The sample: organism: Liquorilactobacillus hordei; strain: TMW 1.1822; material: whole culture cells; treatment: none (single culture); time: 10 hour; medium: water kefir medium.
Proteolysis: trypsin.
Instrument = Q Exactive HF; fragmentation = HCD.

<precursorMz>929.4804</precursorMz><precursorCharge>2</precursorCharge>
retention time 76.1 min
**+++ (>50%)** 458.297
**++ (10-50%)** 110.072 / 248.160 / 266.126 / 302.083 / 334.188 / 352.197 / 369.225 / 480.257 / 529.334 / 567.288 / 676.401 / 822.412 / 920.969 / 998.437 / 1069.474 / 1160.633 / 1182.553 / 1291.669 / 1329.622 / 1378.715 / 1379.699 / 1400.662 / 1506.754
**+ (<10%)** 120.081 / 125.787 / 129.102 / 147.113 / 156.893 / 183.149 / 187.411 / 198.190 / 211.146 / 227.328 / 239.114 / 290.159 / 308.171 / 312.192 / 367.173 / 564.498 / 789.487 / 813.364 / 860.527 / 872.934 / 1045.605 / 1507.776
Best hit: LTHQSMDNAALFAPITK (prob. 99%)
Chemical formula: C82H132N22O25S
Monoisotopic mass: 1856.9455 Da
Precursor error: +0.4 ppm
Cleavages seen: 14 of 16
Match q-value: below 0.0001
Protein match: Acetolactate synthase large subunit (BSQ49_01410, A0A3Q8CL59)
Protein positions: 117-133
Protein's organism: Liquorilactobacillus hordei
Order taken from the database: N8-A9, P14-I15
Peak assignments:
110.072: Imm-H
120.081: Imm-F
129.102: y_1-H2O
147.113: y_1
183.149: internal PI-CO
211.146: internal PI
239.114: internal TH
248.160: y_2
266.126: internal HQ
312.192: internal PIT
334.188: b_3-H2O
352.197: b_3
367.173: internal THQ
458.297: y_4
480.257: b_4
529.334: y_5
567.288: b_5
676.401: y_6
789.487: y_7
813.364: b_7
822.412: y_15++
860.527: y_8
872.934: y_16++
920.969: p-NH3++
998.437: b_9
1045.605: y_10
1069.474: b_10
1160.633: y_11
1182.553: b_11
1291.669: y_12
1329.622: b_12
1378.715: y_13
1400.662: b_13
1506.754: y_14